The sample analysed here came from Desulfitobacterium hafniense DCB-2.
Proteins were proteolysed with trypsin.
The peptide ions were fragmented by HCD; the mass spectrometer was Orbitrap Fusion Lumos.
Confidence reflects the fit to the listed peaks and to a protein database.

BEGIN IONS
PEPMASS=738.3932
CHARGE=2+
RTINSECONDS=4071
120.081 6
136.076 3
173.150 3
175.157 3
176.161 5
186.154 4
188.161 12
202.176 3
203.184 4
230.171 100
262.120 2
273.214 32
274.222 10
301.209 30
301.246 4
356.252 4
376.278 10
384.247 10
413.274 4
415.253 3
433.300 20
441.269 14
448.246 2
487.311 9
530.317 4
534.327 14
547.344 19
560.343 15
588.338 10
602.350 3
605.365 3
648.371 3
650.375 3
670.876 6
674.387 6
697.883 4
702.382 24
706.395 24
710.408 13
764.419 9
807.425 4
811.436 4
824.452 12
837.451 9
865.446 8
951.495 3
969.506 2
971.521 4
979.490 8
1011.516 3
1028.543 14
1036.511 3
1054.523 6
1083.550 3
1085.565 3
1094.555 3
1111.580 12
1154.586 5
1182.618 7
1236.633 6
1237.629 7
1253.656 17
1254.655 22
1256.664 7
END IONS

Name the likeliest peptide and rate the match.
[+229.1629]-AM[+15.9949]GFNYNGK[+229.1629], probability 99%

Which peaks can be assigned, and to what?
- 120.08: imm(F)
- 136.08: imm(Y)
- 230.17: whole tag
- 273.21: a1
- 301.21: b1
- 376.28: y1
- 384.25: b2-CH4SO
- 433.30: y2
- 441.27: b3-CH4SO
- 448.25: b2
- 530.32: y3-NH3
- 547.34: y3
- 588.34: b4-CH4SO
- 702.38: b5-CH4SO
- 706.40: prec-CH4SO++
- 710.41: y4
- 807.43: y5-NH3
- 824.45: y5
- 865.45: b6-CH4SO
- 971.52: y6
- 979.49: b7-CH4SO
- 1011.52: y7-NH3
- 1028.54: y7
- 1036.51: b8-CH4SO
- 1111.58: y8-CH4SO

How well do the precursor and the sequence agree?
The error is +5.0 ppm, given a calculated m/z of 738.3895.